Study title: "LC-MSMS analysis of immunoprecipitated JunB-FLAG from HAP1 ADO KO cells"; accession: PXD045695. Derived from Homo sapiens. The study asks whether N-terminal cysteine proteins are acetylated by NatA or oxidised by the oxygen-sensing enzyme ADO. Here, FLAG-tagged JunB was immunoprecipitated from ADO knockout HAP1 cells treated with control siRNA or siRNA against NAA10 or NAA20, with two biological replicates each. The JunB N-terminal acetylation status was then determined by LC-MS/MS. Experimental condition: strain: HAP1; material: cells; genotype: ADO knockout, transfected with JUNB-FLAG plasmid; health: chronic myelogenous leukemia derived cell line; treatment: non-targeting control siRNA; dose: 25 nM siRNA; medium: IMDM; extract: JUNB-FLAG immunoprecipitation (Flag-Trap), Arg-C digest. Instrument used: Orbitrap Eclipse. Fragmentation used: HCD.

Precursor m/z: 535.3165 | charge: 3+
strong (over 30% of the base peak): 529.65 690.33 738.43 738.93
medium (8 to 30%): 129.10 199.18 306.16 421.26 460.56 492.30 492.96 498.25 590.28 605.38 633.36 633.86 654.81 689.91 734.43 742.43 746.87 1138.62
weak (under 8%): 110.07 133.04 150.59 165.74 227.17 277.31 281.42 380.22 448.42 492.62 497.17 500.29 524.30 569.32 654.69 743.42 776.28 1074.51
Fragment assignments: y3 +VFR at 421.26 | y4 +A at 492.30 | y5 +L at 605.38 | y6 +E at 734.43 | y10(2+) at 569.32 | y11(2+) +K at 633.36 | y12(2+) +L at 689.91 | y13(2+) +P at 738.43 | y13(3+) at 492.62 | b7 at 742.43 | b9(2+) +KE at 500.29 | precursor-17(3+) at 529.65 | y13(3+) M+1 at 492.96 | y13(2+) M+1 at 738.93
Proposed sequence: KPLKSGMKELAVFR
Reliability: 99%
Other candidates: nothing close
Monoisotopic mass: 1602.9280 Da; Backbone bonds with an ion: 9 of 13; Precursor neutral mass: 1602.928 Da; Order not fixed by the main ion series: S5-M7, V12-R14